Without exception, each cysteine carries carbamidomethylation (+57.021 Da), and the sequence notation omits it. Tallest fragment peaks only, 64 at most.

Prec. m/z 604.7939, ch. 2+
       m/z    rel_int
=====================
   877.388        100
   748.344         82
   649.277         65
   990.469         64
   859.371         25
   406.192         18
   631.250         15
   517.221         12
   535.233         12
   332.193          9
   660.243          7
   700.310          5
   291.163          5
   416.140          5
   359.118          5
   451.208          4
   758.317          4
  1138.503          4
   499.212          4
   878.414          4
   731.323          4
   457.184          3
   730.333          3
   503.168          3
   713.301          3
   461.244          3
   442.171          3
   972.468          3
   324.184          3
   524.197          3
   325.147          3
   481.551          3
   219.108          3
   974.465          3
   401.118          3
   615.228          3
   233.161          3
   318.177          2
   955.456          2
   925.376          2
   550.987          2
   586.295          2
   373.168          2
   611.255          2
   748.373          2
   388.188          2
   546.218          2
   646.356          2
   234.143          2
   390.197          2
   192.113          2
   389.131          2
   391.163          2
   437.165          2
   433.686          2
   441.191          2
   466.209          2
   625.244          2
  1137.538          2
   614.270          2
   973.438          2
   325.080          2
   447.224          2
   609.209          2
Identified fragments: y2 +SK = 234.14, y3 +G = 291.16, y4 +D = 406.19, y5 +E = 535.23, y6 +N = 649.28, y6(2+) = 325.15, y7 +V = 748.34, y8 +E = 877.39, y9 +L = 990.47, y10 +F = 1137.54, b2 +AF = 219.11, b3 +L = 332.19, b4 +E = 461.24, y5-H2O = 517.22, y7-H2O = 730.33, y7-NH3 = 731.32, y8-H2O = 859.37, y9-H2O = 972.47, y9-NH3 = 973.44, internal NED = 359.12, internal EDGS = 389.13, internal FLE = 390.20, internal NEDG = 416.14
Call: AFLEVNEDGSK
Assignment confidence: 99%
Alternatives: none close
Formula: C52H81N13O20
Calculated mass: 1207.5721 Da
Explained intensity: 78%
Protein: Antithrombin-III (LOC113064844, A0A6P6M6Q7)
Location: 388-398
Stretches of unproven order: S10-K11

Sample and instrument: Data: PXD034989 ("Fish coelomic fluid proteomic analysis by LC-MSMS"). The protease used was trypsin. The peptides were measured on timsTOF Pro.